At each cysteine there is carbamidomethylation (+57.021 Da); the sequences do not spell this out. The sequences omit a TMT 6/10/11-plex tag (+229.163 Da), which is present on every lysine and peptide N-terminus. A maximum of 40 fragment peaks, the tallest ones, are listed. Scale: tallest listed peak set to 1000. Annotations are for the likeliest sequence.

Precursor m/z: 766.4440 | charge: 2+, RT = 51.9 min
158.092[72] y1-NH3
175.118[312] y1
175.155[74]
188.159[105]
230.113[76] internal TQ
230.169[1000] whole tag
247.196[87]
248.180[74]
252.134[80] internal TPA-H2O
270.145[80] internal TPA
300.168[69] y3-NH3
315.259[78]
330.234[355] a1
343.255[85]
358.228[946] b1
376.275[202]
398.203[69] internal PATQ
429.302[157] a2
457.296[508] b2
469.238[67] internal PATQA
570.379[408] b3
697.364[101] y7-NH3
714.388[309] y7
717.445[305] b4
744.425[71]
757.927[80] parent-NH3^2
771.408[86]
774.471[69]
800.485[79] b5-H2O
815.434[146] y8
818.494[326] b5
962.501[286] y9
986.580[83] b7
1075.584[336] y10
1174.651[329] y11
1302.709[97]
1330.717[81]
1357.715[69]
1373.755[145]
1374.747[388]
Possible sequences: {"QVLFTPATQAAR": 0.99}
Modifications: only the fixed ones; Mass error: +0.9 ppm; Explained intensity: 79%; Bond coverage: 7 of 11

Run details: Species in the dataset: Homo sapiens and Mus musculus. Lysis, reduction/alkylation, SP3 trypsin digestion, TMT isobaric labelling, pooling, offline high pH reversed-phase fractionation; nanoLC C18 with DDA on Orbitrap Fusion Lumos, positive mode. Conditions of this sample: method: TMT isobaric labelling, high pH reversed-phase fractionation, nanoLC-MS/MS DDA; fraction: fraction 3. The digestion used trypsin. Fragmentation type: HCD.